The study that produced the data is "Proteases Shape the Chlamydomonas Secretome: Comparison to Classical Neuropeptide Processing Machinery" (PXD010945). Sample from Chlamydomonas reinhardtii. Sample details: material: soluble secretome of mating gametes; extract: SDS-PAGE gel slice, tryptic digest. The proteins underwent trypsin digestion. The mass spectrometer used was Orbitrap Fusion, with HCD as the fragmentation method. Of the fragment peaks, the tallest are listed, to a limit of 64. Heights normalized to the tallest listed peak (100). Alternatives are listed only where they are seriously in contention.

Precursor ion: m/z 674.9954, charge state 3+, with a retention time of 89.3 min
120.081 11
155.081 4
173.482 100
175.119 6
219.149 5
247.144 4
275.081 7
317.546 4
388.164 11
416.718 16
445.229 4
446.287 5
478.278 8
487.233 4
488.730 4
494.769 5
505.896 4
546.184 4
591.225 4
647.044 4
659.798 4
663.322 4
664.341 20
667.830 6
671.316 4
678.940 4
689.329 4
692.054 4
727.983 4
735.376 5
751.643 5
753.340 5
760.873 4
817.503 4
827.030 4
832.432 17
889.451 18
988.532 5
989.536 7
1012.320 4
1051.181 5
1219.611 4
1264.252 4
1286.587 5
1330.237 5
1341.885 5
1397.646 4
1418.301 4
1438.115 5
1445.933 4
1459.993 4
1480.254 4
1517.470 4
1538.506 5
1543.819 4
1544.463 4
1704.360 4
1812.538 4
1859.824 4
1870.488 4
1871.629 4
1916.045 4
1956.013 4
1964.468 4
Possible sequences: {"C(cam)NIVTTPGSGFGPAGEGFVR": "99%"}
Mods: carbamidomethylation on C1; Elemental formula: C88H135N25O28S; Calculated monoisotopic mass: 2021.9629 Da; Mass error: +0.7 ppm; Backbone bonds with an ion: 10 of 19; Protein: Aminotransferase class I/classII large domain-containing protein (CHLRE_17g734200v5, A8IW39); Organism: Chlamydomonas reinhardtii; Order taken from the database: C1-N2, P7-F11, G15-E16, G17-V19
Labelled peaks: 664.341 y(6), 889.451 y(9), 832.432 y(8), 416.718 y(8)++, 388.164 b(3), 120.081 immonium F, 478.278 y(4), 275.081 b(2), 667.830 y(14)++, 175.119 y(1), 735.376 y(7), 671.316 b(6)-H2O, 487.233 b(4), 445.229 y(9)++, 689.329 b(6)